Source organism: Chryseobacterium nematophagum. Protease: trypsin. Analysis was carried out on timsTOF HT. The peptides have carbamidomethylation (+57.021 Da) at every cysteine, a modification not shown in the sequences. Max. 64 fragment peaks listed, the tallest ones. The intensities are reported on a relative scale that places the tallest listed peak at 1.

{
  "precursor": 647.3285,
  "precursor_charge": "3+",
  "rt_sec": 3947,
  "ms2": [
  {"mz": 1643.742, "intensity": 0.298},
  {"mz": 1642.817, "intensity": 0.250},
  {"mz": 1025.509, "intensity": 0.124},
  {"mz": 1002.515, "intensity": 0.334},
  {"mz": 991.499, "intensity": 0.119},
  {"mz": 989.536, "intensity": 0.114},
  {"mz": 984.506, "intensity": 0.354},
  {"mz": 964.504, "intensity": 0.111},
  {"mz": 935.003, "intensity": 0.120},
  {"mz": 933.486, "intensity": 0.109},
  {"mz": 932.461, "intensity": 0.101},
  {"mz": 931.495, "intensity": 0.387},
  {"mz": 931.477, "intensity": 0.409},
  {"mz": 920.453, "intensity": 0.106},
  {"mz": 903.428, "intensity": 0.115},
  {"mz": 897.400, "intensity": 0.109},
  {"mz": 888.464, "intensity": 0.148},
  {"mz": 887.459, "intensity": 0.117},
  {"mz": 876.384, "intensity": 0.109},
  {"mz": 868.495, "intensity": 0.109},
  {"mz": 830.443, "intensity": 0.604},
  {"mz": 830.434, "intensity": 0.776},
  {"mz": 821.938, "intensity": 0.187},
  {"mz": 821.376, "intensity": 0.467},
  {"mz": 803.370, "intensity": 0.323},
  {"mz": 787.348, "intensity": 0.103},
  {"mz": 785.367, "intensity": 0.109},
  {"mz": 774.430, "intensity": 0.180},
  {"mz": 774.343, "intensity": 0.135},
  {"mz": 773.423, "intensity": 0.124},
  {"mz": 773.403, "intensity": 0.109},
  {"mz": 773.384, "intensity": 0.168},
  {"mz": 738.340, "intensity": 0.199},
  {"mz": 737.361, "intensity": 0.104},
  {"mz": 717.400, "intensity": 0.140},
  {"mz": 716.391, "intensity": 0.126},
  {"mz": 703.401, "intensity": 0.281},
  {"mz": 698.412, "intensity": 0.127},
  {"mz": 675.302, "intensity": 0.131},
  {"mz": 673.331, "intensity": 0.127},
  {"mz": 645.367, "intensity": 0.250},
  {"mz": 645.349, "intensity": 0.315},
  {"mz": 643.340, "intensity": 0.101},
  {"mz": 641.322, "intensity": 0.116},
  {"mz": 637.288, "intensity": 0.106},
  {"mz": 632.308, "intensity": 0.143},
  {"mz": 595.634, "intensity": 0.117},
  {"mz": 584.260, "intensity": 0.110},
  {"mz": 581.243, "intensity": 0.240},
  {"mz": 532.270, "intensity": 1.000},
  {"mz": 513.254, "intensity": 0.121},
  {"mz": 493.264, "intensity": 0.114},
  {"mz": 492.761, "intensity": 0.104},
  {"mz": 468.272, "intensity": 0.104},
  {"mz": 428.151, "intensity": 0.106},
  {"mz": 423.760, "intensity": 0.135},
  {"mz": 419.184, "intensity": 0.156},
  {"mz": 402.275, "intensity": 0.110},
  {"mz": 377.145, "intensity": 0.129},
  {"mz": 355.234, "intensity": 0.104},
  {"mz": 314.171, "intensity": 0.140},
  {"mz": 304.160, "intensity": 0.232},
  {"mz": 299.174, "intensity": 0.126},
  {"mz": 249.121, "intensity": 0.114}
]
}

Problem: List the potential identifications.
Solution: FLNDFTTVATGGAILDER (prob. 0.99)

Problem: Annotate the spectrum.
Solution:
m/z 249.12: int FT
m/z 304.16: y2+
m/z 314.17: y5-H2O++
m/z 355.23: int GAIL
m/z 377.15: int NDF
m/z 419.18: y3+
m/z 492.76: y10-H2O++
m/z 493.26: y10-H2O++ isotope
m/z 532.27: y4+
m/z 637.29: b5+
m/z 641.32: prec-H2O+++
m/z 643.34: y13-H2O++
m/z 645.35: y5+
m/z 716.39: y6+
m/z 738.34: b6+
m/z 773.42: y7+
m/z 821.38: b7-H2O+
m/z 830.43: y8+
m/z 920.45: b8-H2O+
m/z 931.48: y9+
m/z 984.51: y10-H2O+
m/z 991.50: b9-H2O+
m/z 1002.52: y10+

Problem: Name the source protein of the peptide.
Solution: GEVED domain-containing protein (D1631_15790, A0A3M7TI95), residues 809 to 826; the same sequence is also encoded elsewhere (other genes: 1).

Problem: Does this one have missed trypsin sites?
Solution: Missed cleavages: none.